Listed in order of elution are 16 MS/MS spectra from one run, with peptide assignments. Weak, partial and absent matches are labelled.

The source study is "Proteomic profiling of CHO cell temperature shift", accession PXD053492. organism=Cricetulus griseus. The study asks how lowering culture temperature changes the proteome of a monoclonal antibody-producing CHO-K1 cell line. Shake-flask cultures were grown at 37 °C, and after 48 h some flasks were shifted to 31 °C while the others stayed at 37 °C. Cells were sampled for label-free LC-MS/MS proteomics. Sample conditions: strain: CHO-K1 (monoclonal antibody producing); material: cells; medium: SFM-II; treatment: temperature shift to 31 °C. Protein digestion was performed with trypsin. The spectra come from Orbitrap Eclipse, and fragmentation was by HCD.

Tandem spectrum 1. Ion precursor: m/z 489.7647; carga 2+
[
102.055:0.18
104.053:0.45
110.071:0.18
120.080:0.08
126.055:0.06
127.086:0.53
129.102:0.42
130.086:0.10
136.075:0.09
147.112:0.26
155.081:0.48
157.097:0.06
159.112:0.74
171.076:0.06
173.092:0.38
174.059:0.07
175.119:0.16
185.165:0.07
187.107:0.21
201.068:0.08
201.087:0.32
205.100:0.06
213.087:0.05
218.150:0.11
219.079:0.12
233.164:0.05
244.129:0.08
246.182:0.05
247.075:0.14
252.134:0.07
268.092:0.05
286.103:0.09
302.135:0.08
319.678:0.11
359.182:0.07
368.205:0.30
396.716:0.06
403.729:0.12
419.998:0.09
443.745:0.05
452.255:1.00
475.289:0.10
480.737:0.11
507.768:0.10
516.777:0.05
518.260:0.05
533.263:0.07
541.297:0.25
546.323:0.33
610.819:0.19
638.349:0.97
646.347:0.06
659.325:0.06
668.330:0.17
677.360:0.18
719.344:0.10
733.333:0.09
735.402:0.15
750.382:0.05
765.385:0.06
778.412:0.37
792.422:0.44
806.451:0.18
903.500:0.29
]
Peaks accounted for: 102.055 imm. E | 129.102 y1-H2O | 130.086 y1-NH3 | 147.112 y1 | 159.112 a2 | 187.107 b2 | 218.150 y2 | 244.129 b3 | 252.134 int GPP | 319.678 y6^2+ | 368.205 y7^2+ | 396.716 y8^2+ | 518.260 int PPPPE | 541.297 y5 | 638.349 y6 | 735.402 y7 | 792.422 y8
Best match: SVGPPPPEAK
Confidence: 99%
Share of listed intensity explained: 37%
Peptide ends: one end was not made by the enzyme

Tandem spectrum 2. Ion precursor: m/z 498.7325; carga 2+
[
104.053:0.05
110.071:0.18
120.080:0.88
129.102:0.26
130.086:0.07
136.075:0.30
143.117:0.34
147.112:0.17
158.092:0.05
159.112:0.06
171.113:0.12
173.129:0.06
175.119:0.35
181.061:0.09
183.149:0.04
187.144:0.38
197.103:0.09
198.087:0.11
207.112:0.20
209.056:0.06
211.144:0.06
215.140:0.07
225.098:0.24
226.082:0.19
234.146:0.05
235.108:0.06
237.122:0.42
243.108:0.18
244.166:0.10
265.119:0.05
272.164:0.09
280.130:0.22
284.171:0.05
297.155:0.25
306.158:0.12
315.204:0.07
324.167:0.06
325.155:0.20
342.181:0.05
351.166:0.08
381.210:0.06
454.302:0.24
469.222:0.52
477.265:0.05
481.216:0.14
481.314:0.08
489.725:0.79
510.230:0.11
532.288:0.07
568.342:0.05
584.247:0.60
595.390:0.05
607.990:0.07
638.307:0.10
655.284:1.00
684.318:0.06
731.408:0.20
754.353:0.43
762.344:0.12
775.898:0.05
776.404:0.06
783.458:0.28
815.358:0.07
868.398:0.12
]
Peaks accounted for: 104.053 imm. M | 136.075 imm. Y | 143.117 int VA-CO | 158.092 y1-NH3 | 171.113 int VA | 175.119 y1 | 225.098 b2-H2O | 226.082 b2-NH3 | 243.108 b2 | 306.158 y2 | 324.167 b3-H2O | 469.222 y3 | 489.725 precursor-H2O^2+ | 510.230 b5-H2O | 584.247 y4 | 655.284 y5 | 754.353 y6 | 868.398 y7
Best match: QNVADYMR
Confidence: 99%
Share of listed intensity explained: 47%
Peptide ends: one end was not made by the enzyme

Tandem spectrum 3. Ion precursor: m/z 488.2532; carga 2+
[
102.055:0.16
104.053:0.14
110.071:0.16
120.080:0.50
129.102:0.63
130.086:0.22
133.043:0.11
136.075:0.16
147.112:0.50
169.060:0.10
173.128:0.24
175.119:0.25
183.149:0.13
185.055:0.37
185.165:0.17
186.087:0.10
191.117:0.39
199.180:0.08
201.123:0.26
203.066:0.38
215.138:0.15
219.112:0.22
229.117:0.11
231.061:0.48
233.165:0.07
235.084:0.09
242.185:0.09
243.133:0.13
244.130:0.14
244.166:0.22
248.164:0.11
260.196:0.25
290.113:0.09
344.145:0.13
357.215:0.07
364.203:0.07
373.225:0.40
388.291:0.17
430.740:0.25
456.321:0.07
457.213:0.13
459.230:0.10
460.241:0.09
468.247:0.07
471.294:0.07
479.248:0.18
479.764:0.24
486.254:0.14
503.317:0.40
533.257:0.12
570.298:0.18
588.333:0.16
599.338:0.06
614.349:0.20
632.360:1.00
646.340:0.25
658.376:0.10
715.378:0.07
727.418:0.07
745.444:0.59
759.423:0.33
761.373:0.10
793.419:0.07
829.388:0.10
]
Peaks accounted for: 102.055 imm. E | 129.102 y1-H2O | 130.086 y1-NH3 | 147.112 y1 | 203.066 a2 | 231.061 b2 | 242.185 y2-H2O | 260.196 y2 | 344.145 b3 | 357.215 int DKL | 373.225 y6^2+ | 388.291 y3 | 430.740 y7^2+ | 479.248 precursor-H2O^2+ | 486.254 int LEDK | 503.317 y4 | 614.349 y5-H2O | 632.360 y5 | 745.444 y6 | 829.388 b7
Best match: DDLEDKLK
Confidence: 99%
Share of listed intensity explained: 48%
Peptide ends: one end was not made by the enzyme

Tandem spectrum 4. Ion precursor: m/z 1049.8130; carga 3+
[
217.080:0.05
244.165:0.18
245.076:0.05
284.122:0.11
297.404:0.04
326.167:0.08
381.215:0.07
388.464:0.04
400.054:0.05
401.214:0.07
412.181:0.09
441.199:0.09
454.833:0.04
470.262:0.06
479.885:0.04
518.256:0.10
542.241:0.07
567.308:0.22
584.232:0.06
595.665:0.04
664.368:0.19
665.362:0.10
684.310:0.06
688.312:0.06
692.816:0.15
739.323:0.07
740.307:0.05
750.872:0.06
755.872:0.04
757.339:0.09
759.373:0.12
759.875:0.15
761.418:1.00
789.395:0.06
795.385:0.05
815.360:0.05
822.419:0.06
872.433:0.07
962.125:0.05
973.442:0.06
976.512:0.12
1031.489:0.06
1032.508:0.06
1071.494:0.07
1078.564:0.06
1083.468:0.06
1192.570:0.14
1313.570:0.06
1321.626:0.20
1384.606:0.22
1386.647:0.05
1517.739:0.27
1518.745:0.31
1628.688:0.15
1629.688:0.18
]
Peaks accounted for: 217.080 a2 | 244.165 y2 | 245.076 b2 | 284.122 int EPG | 381.215 y7^2+ | 412.181 int PGEQ | 441.199 int PVED | 470.262 y4 | 518.256 int PPPPE | 542.241 int PVEDT | 567.308 y5 | 584.232 int PGEQGD | 664.368 y6 | 750.872 y14-NH3^2+ | 759.373 y14^2+ | 759.875 y14^2+ isotope | 761.418 y7 | 976.512 y9 | 1192.570 y11 | 1321.626 y12 | 1517.739 y14 | 1518.745 y14 isotope | 1628.688 b15 | 1629.688 b15 isotope
Best match: DEPGEQGDLKEETEAPVEDTSQPPPPEPK isolated at M+2
Confidence: 90%
Share of listed intensity explained: 66%

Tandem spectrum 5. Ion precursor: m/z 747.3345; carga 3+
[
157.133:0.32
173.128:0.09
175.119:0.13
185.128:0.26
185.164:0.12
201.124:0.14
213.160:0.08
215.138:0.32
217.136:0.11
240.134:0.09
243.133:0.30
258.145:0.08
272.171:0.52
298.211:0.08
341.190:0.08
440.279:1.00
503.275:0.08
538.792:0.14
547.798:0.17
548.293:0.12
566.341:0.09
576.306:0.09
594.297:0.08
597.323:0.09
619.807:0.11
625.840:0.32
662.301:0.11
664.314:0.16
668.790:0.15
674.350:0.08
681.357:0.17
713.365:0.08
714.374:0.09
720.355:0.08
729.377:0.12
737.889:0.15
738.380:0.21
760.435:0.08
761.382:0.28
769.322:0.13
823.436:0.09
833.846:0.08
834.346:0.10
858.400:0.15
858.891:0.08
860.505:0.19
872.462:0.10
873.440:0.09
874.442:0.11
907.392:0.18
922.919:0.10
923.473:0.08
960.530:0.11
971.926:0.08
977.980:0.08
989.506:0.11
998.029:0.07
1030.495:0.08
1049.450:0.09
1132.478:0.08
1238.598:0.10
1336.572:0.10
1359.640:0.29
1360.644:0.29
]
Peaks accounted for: 157.133 a2 | 175.119 y1 | 185.128 b2 | 272.171 y2 | 298.211 b3 | 341.190 y3-H3PO4 | 566.341 y5-H3PO4 | 619.807 y11-H3PO4^2+ | 664.314 y5 | 668.790 y11^2+ | 769.322 y13^2+ | 833.846 y14^2+ | 834.346 y14^2+ isotope | 858.400 y15-H3PO4^2+ | 907.392 y15^2+ | 922.919 y16-H3PO4^2+ | 1238.598 y11-H3PO4 | 1336.572 y11 | 1360.644 b12
Best match: ALLEFESNPEETSEPKS(ph)PR
Confidence: 99%
Share of listed intensity explained: 32%

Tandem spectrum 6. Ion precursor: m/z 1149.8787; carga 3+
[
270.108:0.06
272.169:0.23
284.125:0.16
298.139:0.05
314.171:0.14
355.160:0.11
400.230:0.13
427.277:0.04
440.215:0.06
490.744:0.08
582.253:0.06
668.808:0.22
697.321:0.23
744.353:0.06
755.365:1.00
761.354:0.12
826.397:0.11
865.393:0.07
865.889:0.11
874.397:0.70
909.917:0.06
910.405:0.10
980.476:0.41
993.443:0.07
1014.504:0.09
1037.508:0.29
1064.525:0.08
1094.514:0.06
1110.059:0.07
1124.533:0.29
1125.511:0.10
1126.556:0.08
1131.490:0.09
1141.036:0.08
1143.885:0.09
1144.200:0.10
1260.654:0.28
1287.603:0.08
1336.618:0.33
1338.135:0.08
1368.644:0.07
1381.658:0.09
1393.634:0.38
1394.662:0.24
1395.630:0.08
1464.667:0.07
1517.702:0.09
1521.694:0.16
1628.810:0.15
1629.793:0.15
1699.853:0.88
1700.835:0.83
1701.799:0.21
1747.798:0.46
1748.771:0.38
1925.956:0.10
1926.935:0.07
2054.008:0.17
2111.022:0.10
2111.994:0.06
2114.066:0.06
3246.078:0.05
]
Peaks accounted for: 270.108 int GPD | 272.169 y2 | 284.125 int PEG | 298.139 int PEA | 314.171 b3 | 355.160 int EQP | 400.230 y3 | 440.215 int PEAAA | 490.744 y9^2+ | 668.808 y13^2+ | 697.321 y14^2+ | 755.365 y6 | 761.354 y16^2+ | 826.397 y7 | 865.393 y18-H2O^2+ | 865.889 y18-NH3^2+ | 874.397 y18^2+ | 909.917 y19^2+ | 980.476 y9 | 1037.508 y10 | 1064.525 b10 | 1124.533 y11 | 1143.885 precursor-NH3^3+ | 1260.654 b12 | 1336.618 y13 | 1393.634 y14 | 1464.667 y15 | 1517.702 y31^2+ | 1521.694 y16 | 1628.810 b16 | 1699.853 b17 | 1747.798 y18 | 1925.956 b19 | 2054.008 b21 | 2111.022 b22
Best match: AELVC(cam)LSGPHPVPEAAAPEGAGPDSGPGAPEEQPR isolated at M+1
Confidence: 99%
Share of listed intensity explained: 70%

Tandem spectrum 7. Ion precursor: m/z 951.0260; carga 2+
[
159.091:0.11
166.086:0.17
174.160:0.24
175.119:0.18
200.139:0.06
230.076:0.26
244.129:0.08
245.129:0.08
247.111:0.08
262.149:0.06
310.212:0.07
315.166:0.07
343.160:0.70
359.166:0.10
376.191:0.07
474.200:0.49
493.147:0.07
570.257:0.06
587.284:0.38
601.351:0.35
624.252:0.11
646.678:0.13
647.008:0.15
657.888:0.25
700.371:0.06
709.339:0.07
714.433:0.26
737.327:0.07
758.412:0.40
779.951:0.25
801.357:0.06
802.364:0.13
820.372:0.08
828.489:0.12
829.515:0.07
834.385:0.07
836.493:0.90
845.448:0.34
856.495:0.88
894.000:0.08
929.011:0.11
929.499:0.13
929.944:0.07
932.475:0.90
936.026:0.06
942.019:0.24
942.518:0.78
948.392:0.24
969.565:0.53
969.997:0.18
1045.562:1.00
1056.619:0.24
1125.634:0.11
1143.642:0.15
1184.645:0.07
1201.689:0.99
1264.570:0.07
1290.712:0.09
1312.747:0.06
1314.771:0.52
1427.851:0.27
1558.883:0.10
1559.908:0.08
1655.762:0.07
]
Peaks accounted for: 175.119 y1 | 230.076 b2 | 245.129 int IM | 262.149 y2 | 315.166 a3 | 343.160 b3 | 359.166 y3-NH3 | 376.191 y3 | 474.200 b4 | 570.257 b5-NH3 | 587.284 b5 | 601.351 y11^2+ | 657.888 y12^2+ | 700.371 b6 | 714.433 y13^2+ | 779.951 y14^2+ | 836.493 y15^2+ | 894.000 y16^2+ | 942.019 precursor-H2O^2+ | 942.518 precursor-NH3^2+ | 1201.689 y11 | 1314.771 y12 | 1427.851 y13 | 1558.883 y14
Best match: NDIMLIKLASP(ox)VTLNSR
Confidence: 40%

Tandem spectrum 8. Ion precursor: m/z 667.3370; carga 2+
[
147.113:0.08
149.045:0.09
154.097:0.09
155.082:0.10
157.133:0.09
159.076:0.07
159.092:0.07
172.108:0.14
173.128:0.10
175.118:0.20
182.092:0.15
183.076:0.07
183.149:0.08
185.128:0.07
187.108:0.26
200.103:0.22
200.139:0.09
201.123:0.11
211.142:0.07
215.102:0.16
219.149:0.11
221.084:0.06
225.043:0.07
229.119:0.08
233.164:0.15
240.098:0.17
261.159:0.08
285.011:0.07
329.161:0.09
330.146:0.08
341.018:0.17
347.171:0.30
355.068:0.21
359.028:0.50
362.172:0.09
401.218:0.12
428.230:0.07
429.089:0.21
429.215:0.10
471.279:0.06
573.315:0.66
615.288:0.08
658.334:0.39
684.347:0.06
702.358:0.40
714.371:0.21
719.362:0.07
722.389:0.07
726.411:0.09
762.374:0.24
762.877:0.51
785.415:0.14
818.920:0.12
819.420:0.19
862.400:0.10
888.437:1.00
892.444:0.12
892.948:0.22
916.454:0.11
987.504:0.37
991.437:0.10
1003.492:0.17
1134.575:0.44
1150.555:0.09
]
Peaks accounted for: 159.092 imm. W | 172.108 a2 | 175.118 y1 | 182.092 b2-H2O | 183.076 b2-NH3 | 200.103 b2 | 329.161 b3-H2O | 330.146 b3-NH3 | 347.171 b3 | 428.230 b4-H2O | 429.215 b4-NH3 | 573.315 y5 | 615.288 b5-NH3 | 658.334 precursor-H2O^2+ | 684.347 y6-H2O | 702.358 y6 | 888.437 y7 | 987.504 y8 | 1134.575 y9
Best match: QAFVWEPAMVR
Confidence: 99%
Share of listed intensity explained: 44%
Peptide ends: one end was not made by the enzyme

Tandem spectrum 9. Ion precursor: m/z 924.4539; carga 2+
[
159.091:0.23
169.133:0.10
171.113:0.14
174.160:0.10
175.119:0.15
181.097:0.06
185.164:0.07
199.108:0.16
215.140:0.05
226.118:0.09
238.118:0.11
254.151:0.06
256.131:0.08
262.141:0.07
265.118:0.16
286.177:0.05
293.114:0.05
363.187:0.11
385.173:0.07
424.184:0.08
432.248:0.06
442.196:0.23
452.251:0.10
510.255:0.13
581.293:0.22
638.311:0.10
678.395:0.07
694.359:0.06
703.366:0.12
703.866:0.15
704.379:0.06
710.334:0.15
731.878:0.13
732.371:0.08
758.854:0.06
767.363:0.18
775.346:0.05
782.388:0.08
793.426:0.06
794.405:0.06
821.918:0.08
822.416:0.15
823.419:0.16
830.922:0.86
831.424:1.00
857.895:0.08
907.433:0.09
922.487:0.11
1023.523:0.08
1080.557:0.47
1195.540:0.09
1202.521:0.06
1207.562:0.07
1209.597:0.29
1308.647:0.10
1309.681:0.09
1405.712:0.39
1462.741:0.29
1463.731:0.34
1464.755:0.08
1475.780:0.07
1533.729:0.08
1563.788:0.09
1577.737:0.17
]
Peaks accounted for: 171.113 int PT-CO | 181.097 int PT-H2O | 199.108 int PT | 254.151 int GPV | 256.131 a3 | 262.141 y2 | 363.187 y3 | 385.173 b4 | 424.184 b5-H2O | 442.196 b5 | 452.251 int PTGPV | 510.255 y4 | 581.293 y5 | 638.311 b7 | 694.359 y13-H2O^2+ | 703.366 y13^2+ | 703.866 y13^2+ isotope | 710.334 y6 | 731.878 y14^2+ | 767.363 b8 | 782.388 y15^2+ | 821.918 y16-H2O^2+ | 822.416 y16-NH3^2+ | 823.419 y7 | 830.922 y16^2+ | 831.424 y16^2+ isotope | 922.487 y8 | 1023.523 y9 | 1080.557 y10 | 1209.597 y11 | 1308.647 y12 | 1405.712 y13 | 1462.741 y14 | 1563.788 y15
Best match: ADPTGPVEGTVIEAFTDK isolated at M+1
Confidence: 99%
Share of listed intensity explained: 69%

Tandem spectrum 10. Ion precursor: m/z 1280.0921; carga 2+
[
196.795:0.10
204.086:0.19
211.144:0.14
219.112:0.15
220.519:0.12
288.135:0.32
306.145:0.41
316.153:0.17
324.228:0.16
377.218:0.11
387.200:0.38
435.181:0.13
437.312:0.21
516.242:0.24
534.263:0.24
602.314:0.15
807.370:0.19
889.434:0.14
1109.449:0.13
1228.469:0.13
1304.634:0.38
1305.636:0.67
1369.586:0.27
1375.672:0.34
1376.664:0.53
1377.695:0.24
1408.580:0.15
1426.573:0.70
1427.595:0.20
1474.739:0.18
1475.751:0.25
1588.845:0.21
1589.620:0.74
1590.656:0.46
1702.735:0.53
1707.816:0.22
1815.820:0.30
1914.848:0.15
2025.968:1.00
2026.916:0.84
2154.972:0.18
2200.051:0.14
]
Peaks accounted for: 211.144 int PL | 219.112 b2 | 288.135 b3-H2O | 306.145 b3 | 324.228 int PLL | 387.200 b4-H2O | 437.312 int PLLI | 516.242 b5-H2O | 534.263 b5 | 1228.469 y11 | 1408.580 y13-H2O | 1426.573 y13 | 1589.620 y14 | 1702.735 y15 | 1815.820 y16 | 2025.968 y18 | 2154.972 y19
Best match: AFSVEPLLIYPTHYTGDDGYVSD
Confidence: 90%
Share of listed intensity explained: 48%
Peptide ends: one end was not made by the enzyme

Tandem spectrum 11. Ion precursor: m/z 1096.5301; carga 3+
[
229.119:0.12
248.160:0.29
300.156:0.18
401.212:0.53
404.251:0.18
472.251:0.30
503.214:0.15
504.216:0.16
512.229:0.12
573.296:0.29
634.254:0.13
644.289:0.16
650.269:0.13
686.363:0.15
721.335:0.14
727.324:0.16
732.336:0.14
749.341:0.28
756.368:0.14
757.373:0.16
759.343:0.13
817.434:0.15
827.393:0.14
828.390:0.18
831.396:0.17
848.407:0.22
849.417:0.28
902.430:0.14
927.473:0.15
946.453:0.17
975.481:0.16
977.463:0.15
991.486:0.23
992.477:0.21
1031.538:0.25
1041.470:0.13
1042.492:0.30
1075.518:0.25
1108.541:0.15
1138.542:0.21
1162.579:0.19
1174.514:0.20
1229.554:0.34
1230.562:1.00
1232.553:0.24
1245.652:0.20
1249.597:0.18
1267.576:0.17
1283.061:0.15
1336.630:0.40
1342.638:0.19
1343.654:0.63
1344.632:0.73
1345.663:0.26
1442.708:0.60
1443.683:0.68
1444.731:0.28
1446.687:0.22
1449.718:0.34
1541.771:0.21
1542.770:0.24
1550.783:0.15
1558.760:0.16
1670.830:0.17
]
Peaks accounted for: 229.119 b2 | 300.156 b3 | 401.212 y3 | 472.251 y4 | 573.296 y5 | 817.434 y7 | 946.453 y8 | 1075.518 y9 | 1446.687 y12 | 1541.771 y13-H2O | 1542.770 y13-H2O isotope
Best match: VEAIIASMQATGAEEVQLQ(deam)EIEEMITAPER
Confidence: 50%
Close rivals: VEAIIASMQATGAEEVQ(deam)LQEIEEMITAPER [10%]; VEAIIASMQ(deam)ATGAEEVQLQEIEEMITAPER [10%]; VEAIIASMQATGAEEVQLQEIEEMITAPER isolated at M+1 [10%]

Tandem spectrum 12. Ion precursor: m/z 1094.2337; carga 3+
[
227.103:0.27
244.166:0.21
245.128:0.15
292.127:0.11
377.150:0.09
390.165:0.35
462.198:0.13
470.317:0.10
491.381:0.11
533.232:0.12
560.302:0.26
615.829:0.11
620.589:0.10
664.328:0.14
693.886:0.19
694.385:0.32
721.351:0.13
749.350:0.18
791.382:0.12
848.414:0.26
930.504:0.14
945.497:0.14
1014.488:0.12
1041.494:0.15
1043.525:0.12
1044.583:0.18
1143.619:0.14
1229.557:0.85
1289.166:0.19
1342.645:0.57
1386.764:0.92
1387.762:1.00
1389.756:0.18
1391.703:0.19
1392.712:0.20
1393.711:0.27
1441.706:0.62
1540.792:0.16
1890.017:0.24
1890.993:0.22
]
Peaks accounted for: 244.166 y2 | 390.165 int PEY | 462.198 b5-H2O | 533.232 b6-H2O | 560.302 y5 | 664.328 b7 | 694.385 y12^2+ | 721.351 b8 | 945.497 y16^2+ | 1143.619 y10 | 1387.762 y12 | 1391.703 b15 | 1392.712 y26-NH3^2+ | 1890.017 y16
Best match: SAASYALGSISVGNLPEYLPFVLQ(deam)EITSQPK
Confidence: 25%

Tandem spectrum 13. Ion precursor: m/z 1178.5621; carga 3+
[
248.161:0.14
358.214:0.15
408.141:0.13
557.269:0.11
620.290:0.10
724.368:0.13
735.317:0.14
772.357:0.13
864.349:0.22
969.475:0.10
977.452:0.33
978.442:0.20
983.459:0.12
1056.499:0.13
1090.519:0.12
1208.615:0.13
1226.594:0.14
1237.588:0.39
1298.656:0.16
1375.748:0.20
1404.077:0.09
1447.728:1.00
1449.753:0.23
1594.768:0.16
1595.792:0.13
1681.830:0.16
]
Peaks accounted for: 248.161 y2 | 358.214 int FPI | 408.141 int YED | 620.290 y5 | 724.368 y12^2+ | 735.317 y6 | 772.357 b6 | 864.349 y7 | 977.452 y8 | 1056.499 b9 | 1090.519 y9 | 1208.615 b11-H2O | 1226.594 b11 | 1237.588 y10 | 1447.728 y12 | 1681.830 y14
Best match: QTLWNELGNGLAYEDFSFPIFLLEDENETK isolated at M+1
Confidence: 85%
Share of listed intensity explained: 70%

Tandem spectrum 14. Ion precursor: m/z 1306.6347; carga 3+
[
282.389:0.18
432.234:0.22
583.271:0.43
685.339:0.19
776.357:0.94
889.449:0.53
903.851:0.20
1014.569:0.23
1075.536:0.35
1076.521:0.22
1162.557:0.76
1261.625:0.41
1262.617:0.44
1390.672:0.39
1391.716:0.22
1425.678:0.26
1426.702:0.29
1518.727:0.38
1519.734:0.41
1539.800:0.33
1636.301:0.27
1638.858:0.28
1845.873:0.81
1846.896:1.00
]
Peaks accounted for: 432.234 y3 | 583.271 b6 | 776.357 y6 | 889.449 y7 | 1075.536 y8 | 1162.557 y9 | 1261.625 y10 | 1518.727 y12 | 1519.734 y12 isotope | 1845.873 y15
Best match: GGEEPLPEGLFWLLVTGQM(ox)PTEEQVSWLSQEWAR isolated at M+2
Confidence: 85%
Share of listed intensity explained: 54%

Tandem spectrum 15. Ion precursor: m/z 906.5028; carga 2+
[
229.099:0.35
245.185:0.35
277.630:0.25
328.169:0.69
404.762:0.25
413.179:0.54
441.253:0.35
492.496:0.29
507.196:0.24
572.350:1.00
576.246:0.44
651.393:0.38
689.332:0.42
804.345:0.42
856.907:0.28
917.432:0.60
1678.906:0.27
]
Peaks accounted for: 245.185 y2 | 328.169 int PMV | 413.179 int PEW | 441.253 int IPMV | 572.350 y5 | 576.246 int PEWY | 651.393 int PIIPMV | 689.332 int PEWYI | 804.345 b6 | 917.432 b7
Best match: VEPEWYIPIIPMVLI
Confidence: 90%
Share of listed intensity explained: 73%
Peptide ends: one end was not made by the enzyme

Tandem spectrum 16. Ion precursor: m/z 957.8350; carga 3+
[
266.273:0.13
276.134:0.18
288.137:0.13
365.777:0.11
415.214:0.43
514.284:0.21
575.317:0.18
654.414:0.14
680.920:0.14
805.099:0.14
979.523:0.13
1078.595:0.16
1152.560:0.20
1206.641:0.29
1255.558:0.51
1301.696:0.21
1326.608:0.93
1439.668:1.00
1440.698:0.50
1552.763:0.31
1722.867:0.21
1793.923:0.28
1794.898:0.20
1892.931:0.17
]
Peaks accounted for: 276.134 int FQ | 288.137 int IAC | 415.214 y3 | 514.284 y4 | 979.523 b9 | 1078.595 b10 | 1152.560 y9 | 1206.641 b12 | 1255.558 y10 | 1326.608 y11 | 1439.668 y12 | 1552.763 y13 | 1722.867 y15 | 1793.923 y16
Best match: VGFQSFLSLVAGLIIACNDYFVVHMK
Confidence: 90%
Share of listed intensity explained: 72%